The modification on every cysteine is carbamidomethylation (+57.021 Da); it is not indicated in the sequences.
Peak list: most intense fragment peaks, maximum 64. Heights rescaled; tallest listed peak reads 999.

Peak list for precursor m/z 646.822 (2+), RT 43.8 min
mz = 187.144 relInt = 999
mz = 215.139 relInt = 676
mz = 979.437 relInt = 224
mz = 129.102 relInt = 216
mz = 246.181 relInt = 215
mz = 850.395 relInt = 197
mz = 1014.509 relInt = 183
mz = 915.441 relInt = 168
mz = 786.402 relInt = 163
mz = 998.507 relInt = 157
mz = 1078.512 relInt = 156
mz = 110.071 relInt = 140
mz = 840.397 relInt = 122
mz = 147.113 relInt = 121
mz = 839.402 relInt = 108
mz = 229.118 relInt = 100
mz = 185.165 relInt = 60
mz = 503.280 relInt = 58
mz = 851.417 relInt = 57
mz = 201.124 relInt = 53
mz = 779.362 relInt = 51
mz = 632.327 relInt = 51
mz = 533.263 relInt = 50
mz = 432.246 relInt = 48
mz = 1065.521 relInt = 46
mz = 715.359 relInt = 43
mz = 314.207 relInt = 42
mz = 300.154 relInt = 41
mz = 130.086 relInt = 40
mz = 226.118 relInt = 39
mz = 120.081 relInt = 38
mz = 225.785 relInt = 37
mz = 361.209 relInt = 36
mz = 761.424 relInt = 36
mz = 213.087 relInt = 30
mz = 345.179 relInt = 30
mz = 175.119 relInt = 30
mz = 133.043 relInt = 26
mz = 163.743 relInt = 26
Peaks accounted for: 129.102 y1-H2O; 130.086 y1-NH3; 147.113 y1; 187.144 a2; 201.124 int. VE-CO; 215.139 b2; 229.118 int. VE; 246.181 y2; 300.154 int. VEA; 314.207 b3; 361.209 y3; 432.246 y4; 503.280 y5; 632.327 y6; 715.359 y7-CH4SO; 779.362 y7; 786.402 y8-CH4SO; 850.395 y8; 915.441 y9-CH4SO; 979.437 y9; 1014.509 y10-CH4SO; 1078.512 y10
Best hit: TLVEAM[+15.9949]EAADVK
Assignment confidence: 99%
PTMs: oxidation on M6; Elemental formula: C54H93N13O21S; Bonds covered: 10 of 11; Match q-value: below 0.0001; Neutral mass: 1291.629 Da; Residues the ladder does not order: T1-L2

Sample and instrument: Sample source (organism): Solanum lycopersicum. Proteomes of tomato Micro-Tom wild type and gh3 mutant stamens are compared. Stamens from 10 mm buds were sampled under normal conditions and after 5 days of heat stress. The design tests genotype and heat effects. Experimental condition: strain: Micro-Tom; material: stamens from 10 mm floral buds. Proteolysis was carried out with trypsin. Instrument used: Q Exactive.